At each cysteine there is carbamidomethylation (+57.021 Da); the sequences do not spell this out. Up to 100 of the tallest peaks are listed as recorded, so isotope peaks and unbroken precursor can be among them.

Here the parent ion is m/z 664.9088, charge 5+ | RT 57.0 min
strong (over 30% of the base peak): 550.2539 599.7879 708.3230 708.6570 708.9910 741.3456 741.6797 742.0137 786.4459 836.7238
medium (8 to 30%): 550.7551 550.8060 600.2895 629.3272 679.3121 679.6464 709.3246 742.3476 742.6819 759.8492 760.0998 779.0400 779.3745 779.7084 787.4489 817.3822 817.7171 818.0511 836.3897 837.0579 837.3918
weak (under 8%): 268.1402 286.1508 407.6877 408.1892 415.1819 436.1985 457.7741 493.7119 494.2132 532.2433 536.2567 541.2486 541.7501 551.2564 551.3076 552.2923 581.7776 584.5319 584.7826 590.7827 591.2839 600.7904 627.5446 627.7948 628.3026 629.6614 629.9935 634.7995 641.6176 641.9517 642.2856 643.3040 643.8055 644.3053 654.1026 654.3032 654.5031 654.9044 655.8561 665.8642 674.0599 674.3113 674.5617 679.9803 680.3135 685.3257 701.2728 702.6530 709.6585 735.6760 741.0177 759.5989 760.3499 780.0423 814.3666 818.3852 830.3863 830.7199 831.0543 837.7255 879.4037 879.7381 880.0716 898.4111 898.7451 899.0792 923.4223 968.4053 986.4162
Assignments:
641.6176 y17^3+
679.3121 y18^3+
708.3230 y19^3+
741.3456 y20^3+
779.0400 y21^3+
817.3822 y22^3+
836.3897 y23^3+
879.4037 y24^3+
898.4111 y25^3+
286.1508 b2
628.3026 b6
685.3257 b7
814.3666 b8
407.6877 b8^2+
436.1985 b9^2+
986.4162 b10
493.7119 b10^2+
550.2539 b11^2+
599.7879 b12^2+
643.3040 b13^2+
268.1402 b2-H2O
968.4053 b10-H2O
541.2486 b11-H2O^2+
590.7827 b12-H2O^2+
415.1819 internal-EGDL
408.1892 b8^2+ 13C
494.2132 b10^2+ 13C
541.7501 b11-H2O^2+ 13C
550.7551 b11^2+ 13C
551.2564 b11^2+ 13C2
591.2839 b12-H2O^2+ 13C
600.2895 b12^2+ 13C
600.7904 b12^2+ 13C2
641.9517 y17^3+ 13C
642.2856 y17^3+ 13C2
643.8055 b13^2+ 13C
644.3053 b13^2+ 13C2
679.6464 y18^3+ 13C
679.9803 y18^3+ 13C2
680.3135 y18^3+ 13C3
708.6570 y19^3+ 13C
708.9910 y19^3+ 13C2
709.3246 y19^3+ 13C3
741.6797 y20^3+ 13C
742.0137 y20^3+ 13C2
742.3476 y20^3+ 13C3
779.3745 y21^3+ 13C
779.7084 y21^3+ 13C2
780.0423 y21^3+ 13C3
817.7171 y22^3+ 13C
818.0511 y22^3+ 13C2
818.3852 y22^3+ 13C3
836.7238 y23^3+ 13C
837.0579 y23^3+ 13C2
837.3918 y23^3+ 13C3
879.7381 y24^3+ 13C
880.0716 y24^3+ 13C2
898.7451 y25^3+ 13C
899.0792 y25^3+ 13C2
Candidate: ERPGSTGEGDLVSLREN(deam)DM(ox)KPPDNTDSASTK, probability 75%
Measured neutral mass: 3319.508 Da

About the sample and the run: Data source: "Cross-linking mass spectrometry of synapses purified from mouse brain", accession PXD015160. In terms of species, the sample is from Mus musculus. The sample: material: hippocampal synaptosomes; treatment: DSSO cross-linking. The protein sample was treated with trypsin for digestion. The peptide ions were fragmented by CID; the mass spectrometer was LTQ Orbitrap.